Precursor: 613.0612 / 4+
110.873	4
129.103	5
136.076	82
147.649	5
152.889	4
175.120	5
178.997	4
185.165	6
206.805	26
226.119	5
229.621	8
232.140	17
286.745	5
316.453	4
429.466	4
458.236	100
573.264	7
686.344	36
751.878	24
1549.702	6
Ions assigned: y1 at 175.120, y2 at 232.140, y4 at 458.236, y4 2+ at 229.621, y5 at 573.264, y6 at 686.344, PGA internal at 226.119, immonium Y at 136.076
Interpretation: KM[+15.9949]VLNGPDKYPGANYVIDPEGR
How sure: 60%
Other possibilities: -
Observed mass: 2448.216 Da

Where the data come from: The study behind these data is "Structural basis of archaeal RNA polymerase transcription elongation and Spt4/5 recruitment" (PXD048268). Organism: Pyrococcus furiosus. Sample conditions: material: His-tag affinity eluate from cell lysate; genotype: His-tagged rpoD (RNA polymerase subunit D); treatment: pulldown bait: His-tagged RNA polymerase; time: 12 hours growth; medium: half-strength SME with yeast extract, peptone, pyruvate; setting: 95 °C, anaerobic. Digestion enzyme: trypsin. Note that the instrument was Q Exactive HF.